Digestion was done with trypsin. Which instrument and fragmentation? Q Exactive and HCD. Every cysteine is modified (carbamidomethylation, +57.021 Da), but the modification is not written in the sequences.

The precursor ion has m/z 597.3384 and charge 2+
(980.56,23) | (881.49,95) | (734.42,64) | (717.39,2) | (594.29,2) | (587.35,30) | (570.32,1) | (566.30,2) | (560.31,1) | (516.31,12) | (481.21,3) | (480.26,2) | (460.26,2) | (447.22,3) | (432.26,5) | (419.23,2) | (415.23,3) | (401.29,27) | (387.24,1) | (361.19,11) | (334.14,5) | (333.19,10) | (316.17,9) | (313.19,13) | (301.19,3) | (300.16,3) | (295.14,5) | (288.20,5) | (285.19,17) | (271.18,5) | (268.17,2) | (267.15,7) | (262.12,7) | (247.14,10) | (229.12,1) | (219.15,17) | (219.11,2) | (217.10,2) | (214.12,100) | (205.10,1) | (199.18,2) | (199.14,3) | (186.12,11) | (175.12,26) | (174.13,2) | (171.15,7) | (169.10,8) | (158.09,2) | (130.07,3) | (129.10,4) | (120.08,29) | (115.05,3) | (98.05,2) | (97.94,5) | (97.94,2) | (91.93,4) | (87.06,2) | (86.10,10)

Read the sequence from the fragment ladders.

At charge 2+, a precursor m/z of 597.3384 gives a neutral mass of 1192.662 Da.

Reading from the C-terminal end, the y series starts at water plus a proton (19.018):
y1 175.12: +156.10 = R
y2 288.20: +113.08 = L/I
y3 401.29: +113.09 = L/I
y4 516.31: +115.02 = D
y5 587.35: +71.04 = A
y6 734.42: +147.07 = F
y7 881.49: +147.07 = F
y8 980.56: +99.07 = V
From the final y ion to the whole peptide (MH+): 213.11 = a gap that may be G + R, or N + V (this step gives no order)

b series, N-terminal residue first, counted from a proton (1.007):
b? 115.05: +114.04 = possibly N, or G + G
b? 214.12: +99.07 = V
b? 313.19: +99.07 = V
b? 460.26: +147.07 = F

The steps fix [gap 114.04]VVFFADLLR, where a mass stands for residues that they leave open. Each L may be isoleucine.

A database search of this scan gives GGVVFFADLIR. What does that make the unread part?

GG accounts for the 114.04 gap (calc. 114.043).
The whole peptide comes to 1192.660 Da, against 1192.662 measured.

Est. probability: 0.99
Interpreted peaks: L/I immonium at 86.10; a2 at 87.06; b2 at 115.05; F immonium at 120.08; y1-NH3 at 158.09; internal-VV-CO at 171.15; y1 at 175.12; a3 at 186.12; internal-VV at 199.14; b3 at 214.12; internal-FA at 219.11; internal-VF-CO at 219.15; internal-DL at 229.12; internal-VF at 247.14; internal-FF-CO at 267.15; y2-NH3 at 271.18; a4 at 285.19; y2 at 288.20; internal-FF at 295.14; internal-ADL at 300.16; b4 at 313.19; internal-FAD at 334.14; y3 at 401.29; a5 at 432.26; internal-FADL at 447.22; b5 at 460.26; internal-FFAD at 481.21; y4 at 516.31; y10-NH3^2 at 560.31; y5-NH3 at 570.32; y5 at 587.35; y6-NH3 at 717.39; y6 at 734.42; y7 at 881.49; y8 at 980.56